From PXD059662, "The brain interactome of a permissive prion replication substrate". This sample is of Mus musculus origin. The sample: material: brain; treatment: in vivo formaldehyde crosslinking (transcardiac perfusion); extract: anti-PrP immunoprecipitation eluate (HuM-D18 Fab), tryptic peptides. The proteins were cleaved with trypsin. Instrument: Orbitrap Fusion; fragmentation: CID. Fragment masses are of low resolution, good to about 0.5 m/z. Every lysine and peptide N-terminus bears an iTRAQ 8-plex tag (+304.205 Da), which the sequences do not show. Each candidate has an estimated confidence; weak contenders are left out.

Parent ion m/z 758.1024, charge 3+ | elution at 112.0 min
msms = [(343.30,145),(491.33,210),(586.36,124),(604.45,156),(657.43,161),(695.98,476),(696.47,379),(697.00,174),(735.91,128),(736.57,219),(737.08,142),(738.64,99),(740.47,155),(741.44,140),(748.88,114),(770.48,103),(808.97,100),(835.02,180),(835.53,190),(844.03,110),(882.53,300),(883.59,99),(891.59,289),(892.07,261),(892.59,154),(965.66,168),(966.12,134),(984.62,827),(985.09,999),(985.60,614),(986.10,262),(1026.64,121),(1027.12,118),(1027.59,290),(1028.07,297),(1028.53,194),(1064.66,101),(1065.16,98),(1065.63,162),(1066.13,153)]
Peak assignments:
343.30,y3 +PAR
586.36,y6 +SGV
657.43,y7 +A
770.48,y8 +L
695.98,y11^2 +TSK
891.59,y14^2 +IYD
491.33,b1 +W
604.45,b2 +I
882.53,b4 +YD
844.03,b9^2
965.66,b12^2 +SGV
835.02,y13^2 or b9-18^2
883.59,b4 isotope
Candidates, best first:
* WIYDTSKLASGVPAR (99%)
Mods: only the fixed ones
Molecular formula: C90[13C]14H166N26[15N]2O28
Theoretical neutral mass: 2271.2837 Da
Error: +0.7 ppm
Bond coverage: 7 of 14
Neutral mass: 2271.285 Da
Residues the ladder does not order: Y3-D4, T5-K7, S10-V12, P13-R15